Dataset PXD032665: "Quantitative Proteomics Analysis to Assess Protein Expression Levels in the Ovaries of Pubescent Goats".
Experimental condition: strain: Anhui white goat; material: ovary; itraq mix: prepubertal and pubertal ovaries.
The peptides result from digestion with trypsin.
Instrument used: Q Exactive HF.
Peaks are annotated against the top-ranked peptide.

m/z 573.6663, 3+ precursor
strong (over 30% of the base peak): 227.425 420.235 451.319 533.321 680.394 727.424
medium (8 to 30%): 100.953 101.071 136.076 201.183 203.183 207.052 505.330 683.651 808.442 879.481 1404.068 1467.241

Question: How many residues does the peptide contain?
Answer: A total of 9 residues.

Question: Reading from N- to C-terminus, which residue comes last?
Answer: K (lysine).

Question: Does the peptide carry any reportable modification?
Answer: Yes. Modification list: an iTRAQ 8-plex tag on the N-terminus and an iTRAQ 8-plex tag on K9.

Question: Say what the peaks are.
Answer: 451.319 [y1] | 727.424 [y3] | 420.235 [b1] | 533.321 [b2] | 680.394 [b3] | 808.442 [b4] | 879.481 [b5] | 505.330 [a2] | 101.071 [Q immonium]

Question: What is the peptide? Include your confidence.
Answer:
1. (+304.21)-DIFQAIFEK(+304.21) [0.99]

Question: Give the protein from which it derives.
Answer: Isocitrate dehydrogenase [NADP] (IDH2, A0A452DQC8), residues 264 to 272.